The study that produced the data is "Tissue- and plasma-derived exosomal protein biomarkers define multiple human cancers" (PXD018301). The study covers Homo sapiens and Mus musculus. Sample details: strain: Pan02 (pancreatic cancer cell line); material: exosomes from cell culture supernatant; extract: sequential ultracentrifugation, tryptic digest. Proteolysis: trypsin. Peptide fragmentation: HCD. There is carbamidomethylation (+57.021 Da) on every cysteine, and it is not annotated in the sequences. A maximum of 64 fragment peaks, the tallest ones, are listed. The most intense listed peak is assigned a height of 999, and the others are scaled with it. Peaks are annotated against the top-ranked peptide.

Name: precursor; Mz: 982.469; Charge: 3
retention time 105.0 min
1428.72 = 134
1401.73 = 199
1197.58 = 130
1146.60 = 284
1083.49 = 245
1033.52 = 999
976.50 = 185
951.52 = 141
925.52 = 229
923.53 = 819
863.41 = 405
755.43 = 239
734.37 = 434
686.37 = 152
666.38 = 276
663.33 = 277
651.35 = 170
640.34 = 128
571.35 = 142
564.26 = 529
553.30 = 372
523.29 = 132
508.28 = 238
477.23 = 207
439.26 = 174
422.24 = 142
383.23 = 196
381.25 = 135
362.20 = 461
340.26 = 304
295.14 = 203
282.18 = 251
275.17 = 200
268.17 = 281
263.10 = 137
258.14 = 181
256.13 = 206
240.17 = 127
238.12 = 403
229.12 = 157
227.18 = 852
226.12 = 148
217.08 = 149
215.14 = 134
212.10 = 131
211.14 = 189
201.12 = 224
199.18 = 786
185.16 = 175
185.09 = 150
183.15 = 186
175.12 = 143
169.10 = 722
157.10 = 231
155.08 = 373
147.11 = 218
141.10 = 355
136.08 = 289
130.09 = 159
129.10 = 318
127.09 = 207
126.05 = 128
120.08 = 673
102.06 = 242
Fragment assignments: y1 at 147.11, y3 at 275.17, y4 at 362.20, y5 at 477.23, y6 at 564.26, y7 at 663.33, y8 at 734.37, y9 at 863.41, y10 at 976.50, y11 at 1033.52, y12 at 1146.60, y15 at 1401.73, b2 at 157.10, b6 at 553.30, b7 at 666.38, y1-NH3 at 130.09, y2-NH3 at 201.12, a2 at 129.10, a3 at 258.14, int(GPG) at 212.10, int(AGP) at 226.12, int(PGT-H2O) at 238.12, int(PGT) at 256.13, int(PGI) at 268.17, int(PGIL) at 381.25, imm E at 102.06
Top hit: VGEPGILCVDCSEAGPGTLGLEAVSDSGAK
Estimated probability: 99%
Matched intensity: 43% | Bonds covered: 15 of 29 | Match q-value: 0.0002 | Protein: Filamin-B (Flnb, Q80X90) | Protein positions: 1148-1177 | Protein's organism: Mus musculus | Order not shown by the fragments: V1-G2, E3-I6, C8-G15, P16-T18, G28-A29